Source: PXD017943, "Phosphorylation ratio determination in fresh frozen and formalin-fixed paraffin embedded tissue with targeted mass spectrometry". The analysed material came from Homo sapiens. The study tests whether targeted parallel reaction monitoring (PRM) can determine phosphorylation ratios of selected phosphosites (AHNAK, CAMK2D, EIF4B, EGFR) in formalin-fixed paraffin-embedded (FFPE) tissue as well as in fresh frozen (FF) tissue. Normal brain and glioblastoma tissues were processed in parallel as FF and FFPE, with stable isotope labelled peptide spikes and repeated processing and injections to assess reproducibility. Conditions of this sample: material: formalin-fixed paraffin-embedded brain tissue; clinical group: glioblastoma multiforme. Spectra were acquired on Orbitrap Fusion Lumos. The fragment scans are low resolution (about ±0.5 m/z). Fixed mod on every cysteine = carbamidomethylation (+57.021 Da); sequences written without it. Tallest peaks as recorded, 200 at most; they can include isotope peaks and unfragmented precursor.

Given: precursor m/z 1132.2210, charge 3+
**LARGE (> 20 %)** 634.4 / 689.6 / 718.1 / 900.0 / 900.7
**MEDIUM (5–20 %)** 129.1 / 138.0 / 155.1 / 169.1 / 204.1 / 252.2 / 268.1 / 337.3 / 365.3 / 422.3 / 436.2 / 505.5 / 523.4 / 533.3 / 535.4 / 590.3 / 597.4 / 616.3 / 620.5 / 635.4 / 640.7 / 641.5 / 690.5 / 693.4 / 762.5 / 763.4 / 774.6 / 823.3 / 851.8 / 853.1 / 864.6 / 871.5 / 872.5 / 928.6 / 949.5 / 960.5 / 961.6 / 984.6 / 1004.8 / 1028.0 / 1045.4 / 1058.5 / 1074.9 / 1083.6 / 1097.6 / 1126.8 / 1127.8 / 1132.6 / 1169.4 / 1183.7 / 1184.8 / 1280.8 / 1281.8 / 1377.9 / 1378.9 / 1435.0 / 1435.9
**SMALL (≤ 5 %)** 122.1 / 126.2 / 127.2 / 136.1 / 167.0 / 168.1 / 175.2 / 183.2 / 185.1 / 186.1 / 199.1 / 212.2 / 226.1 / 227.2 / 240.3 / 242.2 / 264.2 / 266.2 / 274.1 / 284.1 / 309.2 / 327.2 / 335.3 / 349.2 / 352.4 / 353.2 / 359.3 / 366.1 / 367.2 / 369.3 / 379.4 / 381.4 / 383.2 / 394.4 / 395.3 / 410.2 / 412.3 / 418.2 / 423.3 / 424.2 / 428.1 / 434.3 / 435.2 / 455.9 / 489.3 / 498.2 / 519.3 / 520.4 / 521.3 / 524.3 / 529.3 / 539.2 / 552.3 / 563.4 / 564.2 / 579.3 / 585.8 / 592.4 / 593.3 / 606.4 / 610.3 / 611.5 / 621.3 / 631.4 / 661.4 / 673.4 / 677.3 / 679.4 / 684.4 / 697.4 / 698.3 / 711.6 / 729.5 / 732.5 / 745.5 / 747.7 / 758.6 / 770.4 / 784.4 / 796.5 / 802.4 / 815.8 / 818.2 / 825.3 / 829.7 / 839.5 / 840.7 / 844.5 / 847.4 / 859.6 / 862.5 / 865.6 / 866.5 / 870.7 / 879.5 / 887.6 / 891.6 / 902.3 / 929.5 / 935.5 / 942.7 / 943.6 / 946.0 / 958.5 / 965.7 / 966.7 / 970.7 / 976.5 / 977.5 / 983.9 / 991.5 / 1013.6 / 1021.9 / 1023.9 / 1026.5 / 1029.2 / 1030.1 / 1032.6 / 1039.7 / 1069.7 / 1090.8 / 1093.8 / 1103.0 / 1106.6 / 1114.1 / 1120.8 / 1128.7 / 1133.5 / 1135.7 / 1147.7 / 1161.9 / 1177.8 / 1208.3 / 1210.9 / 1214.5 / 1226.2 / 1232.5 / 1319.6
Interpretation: VVS(+79.97)PPATPDNPADSPAPGPLGPPGPTGPPGPPGPPR, 55%; alternatively VVSPPATPDNPADS(+79.97)PAPGPLGPPGPTGPPGPPGPPR, 30%; alternatively VVSPPAT(+79.97)PDNPADSPAPGPLGPPGPTGPPGPPGPPR, 10%
From protein: SH3-containing GRB2-like protein 3-interacting protein 1 (SGIP1, Q9BQI5); Precursor neutral mass: 3393.641 Da
Peak labels (first sequence): b4-H3PO4 (365.3); y3 (369.3); y5 (523.4); y6 (620.5); b6 (631.4); b7-H3PO4 (634.4); b7-H3PO4 M+1 (635.4); y15^2 (689.6); y16^2 (718.1); b7 (732.5); y8 (774.6); y18^2 (823.3); y9 (871.5); y9 M+1 (872.5); y20^2 (900.0); y10 (928.6); y10 M+1 (929.5); b10-H3PO4 or b21-H3PO4^2 (960.5); y23^2 (1028.0); b10 (1058.5); y12 (1126.8); y12 M+1 (1127.8); y26^2 (1169.4); y13 (1183.7); y13 M+1 (1184.8); y14 (1280.8); y14 M+1 (1281.8); y15 (1377.9); y15 M+1 (1378.9)